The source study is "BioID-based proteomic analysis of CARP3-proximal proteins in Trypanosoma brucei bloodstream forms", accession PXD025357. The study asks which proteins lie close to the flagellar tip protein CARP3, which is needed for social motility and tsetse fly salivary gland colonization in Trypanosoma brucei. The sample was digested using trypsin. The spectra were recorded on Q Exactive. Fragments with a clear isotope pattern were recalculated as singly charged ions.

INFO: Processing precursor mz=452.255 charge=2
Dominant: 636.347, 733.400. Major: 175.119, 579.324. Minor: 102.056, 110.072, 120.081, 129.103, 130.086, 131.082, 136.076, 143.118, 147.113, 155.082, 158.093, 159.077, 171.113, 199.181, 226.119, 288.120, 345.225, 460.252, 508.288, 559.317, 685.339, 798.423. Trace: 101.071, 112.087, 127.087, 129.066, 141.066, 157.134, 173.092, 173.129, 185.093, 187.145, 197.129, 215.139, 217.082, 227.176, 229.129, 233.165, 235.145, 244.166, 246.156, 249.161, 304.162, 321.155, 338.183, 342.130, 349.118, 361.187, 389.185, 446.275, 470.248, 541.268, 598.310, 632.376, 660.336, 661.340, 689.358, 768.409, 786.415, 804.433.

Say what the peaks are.
733.400 y7+; 636.347 y6+; 175.119 y1+; 579.324 y5+; 143.118 a2+; 155.082 int. PG; 508.288 y4+; 136.076 immonium Y; 226.119 int. APG; 171.113 b2+; 345.225 y3+; 158.093 y1-NH3+; 127.087 int. PG-CO; 389.185 int. PGAY; 101.071 int. GA-CO; 804.433 y8+; 246.156 y2+; 112.087 immonium R-NH3; 129.066 int. GA; 229.129 y2-NH3+

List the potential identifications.
VAPGAYVAR (confident)

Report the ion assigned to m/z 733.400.
That's y7+ at m/z 733.400, in other words the last 7 residues (PGAYVAR), charge 1+.

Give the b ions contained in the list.
b2.